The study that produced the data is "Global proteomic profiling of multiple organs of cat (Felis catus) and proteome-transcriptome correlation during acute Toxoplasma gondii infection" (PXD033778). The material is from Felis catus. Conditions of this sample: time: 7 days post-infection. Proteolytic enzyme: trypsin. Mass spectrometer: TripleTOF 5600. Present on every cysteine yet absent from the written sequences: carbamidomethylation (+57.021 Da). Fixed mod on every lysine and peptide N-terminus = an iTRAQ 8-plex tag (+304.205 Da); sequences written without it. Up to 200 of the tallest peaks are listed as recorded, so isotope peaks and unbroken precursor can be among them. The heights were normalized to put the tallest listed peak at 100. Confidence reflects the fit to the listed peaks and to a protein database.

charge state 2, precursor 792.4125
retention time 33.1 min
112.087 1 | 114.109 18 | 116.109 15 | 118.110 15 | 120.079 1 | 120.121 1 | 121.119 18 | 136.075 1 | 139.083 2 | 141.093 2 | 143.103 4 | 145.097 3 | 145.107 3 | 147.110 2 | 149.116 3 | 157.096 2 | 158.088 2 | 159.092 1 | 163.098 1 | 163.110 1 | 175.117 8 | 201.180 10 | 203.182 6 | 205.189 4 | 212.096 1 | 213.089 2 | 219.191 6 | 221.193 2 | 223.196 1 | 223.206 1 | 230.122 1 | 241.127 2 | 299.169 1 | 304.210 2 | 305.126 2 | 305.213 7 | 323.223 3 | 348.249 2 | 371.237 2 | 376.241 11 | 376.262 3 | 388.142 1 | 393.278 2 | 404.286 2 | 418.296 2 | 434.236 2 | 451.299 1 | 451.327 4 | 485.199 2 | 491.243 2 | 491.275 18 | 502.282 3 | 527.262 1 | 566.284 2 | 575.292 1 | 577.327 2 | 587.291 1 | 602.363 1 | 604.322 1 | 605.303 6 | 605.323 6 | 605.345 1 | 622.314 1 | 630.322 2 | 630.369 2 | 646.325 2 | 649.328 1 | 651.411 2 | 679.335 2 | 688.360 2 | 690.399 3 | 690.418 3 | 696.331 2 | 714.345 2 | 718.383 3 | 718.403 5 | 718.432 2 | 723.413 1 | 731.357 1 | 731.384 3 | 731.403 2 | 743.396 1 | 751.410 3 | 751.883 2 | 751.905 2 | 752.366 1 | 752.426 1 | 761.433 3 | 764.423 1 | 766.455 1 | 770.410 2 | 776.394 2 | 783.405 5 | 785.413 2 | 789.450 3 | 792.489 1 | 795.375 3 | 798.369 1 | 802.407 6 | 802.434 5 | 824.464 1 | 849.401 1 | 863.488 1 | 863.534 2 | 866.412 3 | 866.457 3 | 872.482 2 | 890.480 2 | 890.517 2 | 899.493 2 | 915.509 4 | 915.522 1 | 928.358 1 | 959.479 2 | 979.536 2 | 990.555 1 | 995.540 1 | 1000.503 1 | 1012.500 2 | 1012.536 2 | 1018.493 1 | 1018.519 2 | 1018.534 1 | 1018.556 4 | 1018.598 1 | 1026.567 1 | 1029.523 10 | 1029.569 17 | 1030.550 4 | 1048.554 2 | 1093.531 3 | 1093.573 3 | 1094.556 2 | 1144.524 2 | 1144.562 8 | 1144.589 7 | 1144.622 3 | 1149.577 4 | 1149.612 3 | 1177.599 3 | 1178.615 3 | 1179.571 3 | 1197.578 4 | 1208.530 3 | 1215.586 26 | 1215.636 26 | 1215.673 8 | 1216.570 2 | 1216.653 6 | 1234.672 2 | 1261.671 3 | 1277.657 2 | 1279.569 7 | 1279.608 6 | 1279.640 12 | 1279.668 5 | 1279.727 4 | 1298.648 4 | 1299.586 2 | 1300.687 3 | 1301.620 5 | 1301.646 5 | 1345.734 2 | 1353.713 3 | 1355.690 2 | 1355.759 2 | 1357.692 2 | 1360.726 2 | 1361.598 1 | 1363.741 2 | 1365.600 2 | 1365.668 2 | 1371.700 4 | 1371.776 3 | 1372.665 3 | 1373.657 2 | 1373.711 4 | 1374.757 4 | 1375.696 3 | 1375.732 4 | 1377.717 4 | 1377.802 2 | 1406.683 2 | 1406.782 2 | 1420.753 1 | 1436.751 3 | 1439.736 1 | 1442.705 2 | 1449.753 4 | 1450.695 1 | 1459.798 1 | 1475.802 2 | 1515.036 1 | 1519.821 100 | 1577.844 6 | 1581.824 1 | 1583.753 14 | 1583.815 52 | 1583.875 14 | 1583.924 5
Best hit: ADNLATQMLM(+15.99)R
Posterior probability: 85%
Could also be: ADNLATQM(+15.99)LMR (prob. 5%)
Chemical formula: C58[13C]7H114N19[15N]O21S2
Calculated mass: 1582.8114 Da
Share of listed intensity explained: 21%
Cleavages seen: 9 of 10
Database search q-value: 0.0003
Taxon: Felis catus
Neutral mass: 1582.810 Da
Fragment ions for the leading candidate:
imm R-17 112.087
reporter ion 114.109
reporter ion 116.109
reporter ion 118.110
reporter ion 120.121
reporter ion 121.119
y1-17 158.088
y1 175.117
y2-17 305.126
whole tag 305.213
a1 348.249
y3-64 371.237
b1 376.241
b2 491.275
y4 566.284
a3 577.327
b3 605.323
a4 690.399
b4 718.403
y6-64 731.384
p-18^2 783.405
b5 789.450
y6 795.375
y7-17 849.401
y7 866.412
b6-18 872.482
b6 890.480
b7 1018.556
y9 1093.531
y10-64 1144.562
b8 1149.577